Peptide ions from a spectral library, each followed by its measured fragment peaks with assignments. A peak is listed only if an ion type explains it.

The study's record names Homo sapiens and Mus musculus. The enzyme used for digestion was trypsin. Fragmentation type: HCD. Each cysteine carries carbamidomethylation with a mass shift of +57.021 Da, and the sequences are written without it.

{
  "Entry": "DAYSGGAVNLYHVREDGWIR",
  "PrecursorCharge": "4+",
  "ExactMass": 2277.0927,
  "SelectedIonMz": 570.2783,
  "peaks": [[110.0716,60,"H immonium"],[136.0755,999,"Y immonium"],[143.1180,44,"int AV-CO"],[159.0770,158,"a2"],[171.1133,50,"int AV"],[175.1188,35,"y1"],[187.0715,76,"b2"],[202.0826,61,"int SGG"],[273.1196,62,"int SGGA"],[466.2457,35,"y7++"],[531.2971,36,"y4"],[614.6525,55,"y16+++"],[665.8365,106,"y10++"],[722.3804,54,"y11++"],[779.4006,242,"y12++"],[828.9376,152,"y13++"],[892.9575,83,"y15++"],[921.4741,101,"y16++"],[964.9870,63,"y17++"]]
}
Confidence: 0.99

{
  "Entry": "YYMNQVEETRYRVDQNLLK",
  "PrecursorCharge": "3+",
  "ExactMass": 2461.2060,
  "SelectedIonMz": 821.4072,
  "peaks": [[129.1019,274,"y1-H2O"],[130.0865,247,"y1-NH3"],[136.0755,999,"Y immonium"],[147.1123,389,"y1"],[260.1970,124,"y2"],[299.1384,601,"a2"],[327.1338,274,"b2"],[615.3835,61,"y5"],[767.0504,122,"y18+++"],[815.7284,193,"p-NH3+++"],[832.4326,95,"y13++"],[881.9731,176,"y14++"],[924.4317,183,"b14++"],[937.4830,72,"y15-NH3++"],[946.0039,100,"y15++"],[994.5116,62,"y16-NH3++"],[995.0119,120,"y16-NH3++ M+1"],[1003.0280,485,"y16++"],[1045.4742,377,"b16++"],[1059.5453,66,"y17-H2O++"],[1060.0245,205,"y17-NH3++"],[1068.5521,876,"y17++"],[1102.0231,353,"b17++"],[1141.5757,67,"y18-NH3++"],[1150.0762,341,"y18++"],[1158.5593,352,"b18++"]]
}
Confidence: 0.99

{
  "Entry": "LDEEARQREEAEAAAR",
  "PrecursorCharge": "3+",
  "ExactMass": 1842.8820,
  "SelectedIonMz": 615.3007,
  "peaks": [[112.0869,24,"R-NH3 immonium"],[158.0925,44,"y1-NH3"],[175.1189,195,"y1"],[201.1231,51,"a2"],[229.1196,52,"b2"],[358.1619,16,"b3"],[388.2292,85,"y4"],[496.2484,64,"y13+++"],[496.5826,67,"y13+++ M+1"],[499.7512,45,"b8++"],[517.2722,21,"y5"],[539.2636,999,"y14+++"],[564.2700,24,"b9++"],[565.7773,60,"y10++"],[577.6049,45,"y15+++"],[588.3082,67,"y6"],[609.2955,83,"p-H2O+++"],[628.7929,53,"b10++"],[635.3133,23,"y11-NH3++"],[670.8361,58,"y12-NH3++"],[717.3524,36,"y7"],[728.8366,96,"b12++"],[735.3580,96,"y13-NH3++"],[764.3571,81,"b13++"],[790.8702,32,"b14-H2O++"],[799.8760,304,"b14++"],[808.3981,22,"y14++"],[835.3915,169,"b15++"],[846.3945,46,"y8"],[857.3923,292,"y15-NH3++"]]
}
Confidence: 0.99

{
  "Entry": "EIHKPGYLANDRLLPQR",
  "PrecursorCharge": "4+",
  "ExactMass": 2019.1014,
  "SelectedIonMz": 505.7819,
  "peaks": [[110.0711,449,"H immonium"],[136.0756,177,"Y immonium"],[175.1187,159,"y1"],[215.1385,421,"a2"],[266.1613,162,"int HK"],[362.1798,100,"b3-H2O"],[391.7531,144,"y6++"],[400.2298,148,"y3"],[404.2107,69,"b7-H2O++"],[445.2514,203,"y15++++"],[445.5029,164,"y15++++ M+1"],[473.5220,67,"y16++++"],[490.2789,44,"b4-H2O"],[501.2795,942,"p-H2O++++"],[501.5295,993,"p-NH3++++"],[541.8066,651,"y9++"],[547.6438,150,"y14+++"],[593.3313,138,"y15+++"],[598.3480,445,"y10++"],[679.8817,105,"y11++"],[708.3961,161,"y12++"],[748.4082,58,"y13-NH3++"],[756.9167,999,"y13++"],[807.4134,62,"b7-H2O"],[820.9630,52,"y14++"],[821.4644,78,"y14++ M+1"]]
}
Confidence: 0.99